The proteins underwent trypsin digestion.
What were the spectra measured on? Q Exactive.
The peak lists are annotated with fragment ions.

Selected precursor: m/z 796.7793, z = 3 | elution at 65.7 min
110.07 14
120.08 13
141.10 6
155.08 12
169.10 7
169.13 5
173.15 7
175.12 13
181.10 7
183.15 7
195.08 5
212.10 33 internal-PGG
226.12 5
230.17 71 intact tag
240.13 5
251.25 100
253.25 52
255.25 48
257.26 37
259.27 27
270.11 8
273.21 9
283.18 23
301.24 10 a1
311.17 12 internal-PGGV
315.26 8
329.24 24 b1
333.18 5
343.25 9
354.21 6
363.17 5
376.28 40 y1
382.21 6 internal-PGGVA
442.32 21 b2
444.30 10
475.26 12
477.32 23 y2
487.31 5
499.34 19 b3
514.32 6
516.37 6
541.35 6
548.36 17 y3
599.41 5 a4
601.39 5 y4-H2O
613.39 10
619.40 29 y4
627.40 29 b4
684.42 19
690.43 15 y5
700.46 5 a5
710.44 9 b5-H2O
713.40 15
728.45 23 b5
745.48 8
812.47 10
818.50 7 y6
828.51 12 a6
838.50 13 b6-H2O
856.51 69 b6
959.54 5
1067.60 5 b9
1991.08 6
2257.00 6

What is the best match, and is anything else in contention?
(+229.16)-VLGQTQPGGVASVM(+15.99)QAAATK(+229.16), 0.99